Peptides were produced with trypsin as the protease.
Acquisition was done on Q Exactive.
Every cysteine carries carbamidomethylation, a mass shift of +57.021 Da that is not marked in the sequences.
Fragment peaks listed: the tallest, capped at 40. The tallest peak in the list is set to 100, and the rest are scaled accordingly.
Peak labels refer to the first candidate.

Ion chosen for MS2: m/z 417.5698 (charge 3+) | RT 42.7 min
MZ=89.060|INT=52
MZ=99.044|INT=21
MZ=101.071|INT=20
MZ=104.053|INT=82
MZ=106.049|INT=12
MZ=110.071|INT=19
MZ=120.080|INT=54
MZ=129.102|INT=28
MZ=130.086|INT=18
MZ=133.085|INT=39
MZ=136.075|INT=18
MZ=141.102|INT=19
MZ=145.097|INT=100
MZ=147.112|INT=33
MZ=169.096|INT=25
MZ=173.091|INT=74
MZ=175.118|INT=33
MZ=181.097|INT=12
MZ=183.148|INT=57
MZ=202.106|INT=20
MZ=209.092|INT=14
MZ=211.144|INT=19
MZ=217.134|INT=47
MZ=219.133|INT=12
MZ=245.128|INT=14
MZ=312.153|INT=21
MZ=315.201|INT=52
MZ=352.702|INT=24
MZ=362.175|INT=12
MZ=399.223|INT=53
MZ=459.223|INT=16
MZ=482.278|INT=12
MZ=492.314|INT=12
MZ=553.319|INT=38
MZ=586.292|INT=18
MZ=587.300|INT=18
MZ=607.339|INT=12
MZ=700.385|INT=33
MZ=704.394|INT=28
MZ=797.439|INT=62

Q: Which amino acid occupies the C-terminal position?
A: It is arginine (R).

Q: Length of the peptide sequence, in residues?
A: 12 residues in total.

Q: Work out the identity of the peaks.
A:
* 110.071 = imm H
* 120.080 = imm F
* 145.097 = a2
* 173.091 = b2
* 175.118 = y1
* 399.223 = y7 2+
* 482.278 = y4
* 553.319 = y5
* 700.385 = y6
* 797.439 = y7

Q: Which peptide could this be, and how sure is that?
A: TAAPLPFAGHIR [firm]

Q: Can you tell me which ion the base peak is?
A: Ion: a2. m/z: 145.097. Corresponds to the first 2 residues (TA), charge 1+, minus CO.

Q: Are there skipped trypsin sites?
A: There are none.

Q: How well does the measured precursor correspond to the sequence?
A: By calculation the m/z is 417.5717, which means an error of -4.4 ppm.

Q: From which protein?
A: histidine kinase (NITMOv2_2680, A0A0K2GEP9), residues 69 to 80.